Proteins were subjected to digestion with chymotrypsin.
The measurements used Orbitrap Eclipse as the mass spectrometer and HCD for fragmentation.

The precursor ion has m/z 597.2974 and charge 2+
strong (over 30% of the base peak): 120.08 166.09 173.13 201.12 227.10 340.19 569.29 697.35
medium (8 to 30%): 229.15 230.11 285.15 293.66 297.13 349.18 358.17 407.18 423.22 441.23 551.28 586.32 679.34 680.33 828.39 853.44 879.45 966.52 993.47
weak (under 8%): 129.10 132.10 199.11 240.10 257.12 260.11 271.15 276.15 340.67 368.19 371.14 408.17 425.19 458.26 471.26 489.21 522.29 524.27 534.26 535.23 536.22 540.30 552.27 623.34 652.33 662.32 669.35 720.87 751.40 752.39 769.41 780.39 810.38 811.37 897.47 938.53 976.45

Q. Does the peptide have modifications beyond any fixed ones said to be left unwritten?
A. None to report.

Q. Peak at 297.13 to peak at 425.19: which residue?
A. Gap of 128.06 observed, consistent with residue mass 128.06 for glutamine (Q).

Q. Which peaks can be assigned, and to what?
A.
166.09  y1 +F
297.13  y2 +M
425.19  y3 +Q
993.47  y8
201.12  b2 +TV
540.30  b5 +PEL
769.41  b7 +TQ
897.47  b8 +Q
407.18  y3-H2O
535.23  y4-H2O
976.45  y8-NH3
522.29  b5-H2O
623.34  b6-H2O
751.40  b7-H2O
879.45  b8-H2O
173.13  a2
340.19  internal-PEL
358.17  internal-TQQ
441.23  internal-PELT
471.26  internal-LTQQ
489.21  internal-TQQM
569.29  internal-PELTQ
697.35  internal-PELTQQ
120.08  immonium F

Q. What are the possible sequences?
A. TVPELTQQMF - near certain, 99%